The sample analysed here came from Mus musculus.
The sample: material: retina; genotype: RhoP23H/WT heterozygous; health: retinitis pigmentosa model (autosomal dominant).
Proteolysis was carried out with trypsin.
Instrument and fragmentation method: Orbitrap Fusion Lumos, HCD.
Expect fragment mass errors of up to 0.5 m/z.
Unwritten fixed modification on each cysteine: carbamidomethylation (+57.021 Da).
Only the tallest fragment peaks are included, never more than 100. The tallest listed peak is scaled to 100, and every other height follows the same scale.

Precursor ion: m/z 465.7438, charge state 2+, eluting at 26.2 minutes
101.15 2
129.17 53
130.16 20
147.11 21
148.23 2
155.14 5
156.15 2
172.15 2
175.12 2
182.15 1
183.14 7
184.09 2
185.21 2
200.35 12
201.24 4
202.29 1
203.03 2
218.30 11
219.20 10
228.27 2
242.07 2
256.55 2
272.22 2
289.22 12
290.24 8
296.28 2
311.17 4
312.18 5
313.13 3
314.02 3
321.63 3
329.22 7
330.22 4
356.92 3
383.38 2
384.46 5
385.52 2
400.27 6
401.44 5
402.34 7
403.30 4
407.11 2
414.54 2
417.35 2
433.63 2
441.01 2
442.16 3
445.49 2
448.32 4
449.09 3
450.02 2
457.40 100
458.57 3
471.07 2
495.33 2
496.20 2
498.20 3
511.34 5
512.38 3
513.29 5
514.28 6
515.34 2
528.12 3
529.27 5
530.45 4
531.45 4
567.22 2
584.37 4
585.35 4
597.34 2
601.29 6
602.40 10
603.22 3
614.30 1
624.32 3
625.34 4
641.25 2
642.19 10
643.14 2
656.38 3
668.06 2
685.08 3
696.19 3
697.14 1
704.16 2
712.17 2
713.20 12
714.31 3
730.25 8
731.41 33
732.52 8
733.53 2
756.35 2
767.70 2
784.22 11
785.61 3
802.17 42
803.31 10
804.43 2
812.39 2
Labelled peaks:
- 175.12: y1
- 402.34: y3
- 531.45: y4
- 602.40: y5
- 731.41: y6
- 200.35: b2
- 329.22: b3
- 400.27: b4
- 529.27: b5
- 584.37: y5-H2O
- 183.14: b2-NH3
- 311.17: b3-H2O
- 312.18: b3-NH3
- 511.34: b5-H2O
- 101.15: a1
- 603.22: y5 M+1
- 732.52: y6 M+1
ID: QAEAERAR - 0.99
Molecular formula: C36H63N15O14; Calculated mass: 929.4679 Da; Precursor error: +5.5 ppm; Explained intensity: 20%; Bond coverage: 5 of 7; Protein: Plectin (Plec, Q9QXS1); Protein's organism: Mus musculus; Residues whose order the peaks leave open: Q1-A2, R6-A7